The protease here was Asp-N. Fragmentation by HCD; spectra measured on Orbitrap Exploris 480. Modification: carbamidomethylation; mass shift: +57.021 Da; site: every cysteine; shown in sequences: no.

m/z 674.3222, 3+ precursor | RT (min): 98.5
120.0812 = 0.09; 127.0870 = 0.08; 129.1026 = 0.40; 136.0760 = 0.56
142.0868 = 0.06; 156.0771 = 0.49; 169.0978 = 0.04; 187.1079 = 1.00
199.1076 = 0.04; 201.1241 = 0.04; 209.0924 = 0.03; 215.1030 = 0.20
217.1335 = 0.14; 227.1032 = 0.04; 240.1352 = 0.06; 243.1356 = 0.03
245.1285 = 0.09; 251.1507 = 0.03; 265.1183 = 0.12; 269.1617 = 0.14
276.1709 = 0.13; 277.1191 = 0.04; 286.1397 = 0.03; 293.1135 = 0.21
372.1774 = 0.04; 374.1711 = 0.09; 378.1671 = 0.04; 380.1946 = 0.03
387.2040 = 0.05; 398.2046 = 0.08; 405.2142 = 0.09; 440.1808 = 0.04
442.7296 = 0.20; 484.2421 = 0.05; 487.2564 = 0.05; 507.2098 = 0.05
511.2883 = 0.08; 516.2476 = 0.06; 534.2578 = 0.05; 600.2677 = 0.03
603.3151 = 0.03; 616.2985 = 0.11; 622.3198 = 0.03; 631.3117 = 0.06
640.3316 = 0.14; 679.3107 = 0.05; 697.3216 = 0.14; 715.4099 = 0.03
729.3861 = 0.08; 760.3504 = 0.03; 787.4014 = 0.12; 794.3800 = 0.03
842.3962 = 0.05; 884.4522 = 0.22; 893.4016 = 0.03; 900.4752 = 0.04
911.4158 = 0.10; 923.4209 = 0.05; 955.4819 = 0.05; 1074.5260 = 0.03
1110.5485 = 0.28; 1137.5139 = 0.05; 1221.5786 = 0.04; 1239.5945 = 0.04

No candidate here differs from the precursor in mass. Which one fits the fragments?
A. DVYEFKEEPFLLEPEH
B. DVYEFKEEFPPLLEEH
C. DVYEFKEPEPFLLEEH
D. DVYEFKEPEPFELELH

The answer is D, DVYEFKEPEPFELELH. Count the b and y ions that match: 10 for A, 8 for B, 12 for C and 15 for D.

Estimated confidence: high, 99%
Matched peaks: immonium F (120.08), immonium Y (136.08), y1 (156.08), a2 (187.11), int. EP-CO (199.11), int. EP-H2O (209.09), b2 (215.10), int. PF-CO (217.13), int. EP (227.10), int. EL (243.14), int. PF (245.13), y2-H2O (251.15), int. YE-CO (265.12), y2 (269.16), int. FK (276.17), int. EF (277.12), int. YE (293.11), int. ELE (372.18), int. EPF (374.17), b3 (378.17), y3-H2O (380.19), int. EFK-H2O (387.20), y3 (398.20), int. EFK (405.21), int. YEF (440.18), y7^2 (442.73), int. KEPE (484.24), int. PFEL (487.26), b4 (507.21), y4 (511.29), int. EFKE (534.26), int. PEPFE (600.27), int. PFELE (616.30), y5-H2O (622.32), y5 (640.33), int. PFELEL (729.39), y6 (787.40), y7 (884.45), b7-H2O (893.40), b7 (911.42), y9 (1110.55), b9 (1137.51), y10-H2O (1221.58), y10 (1239.59)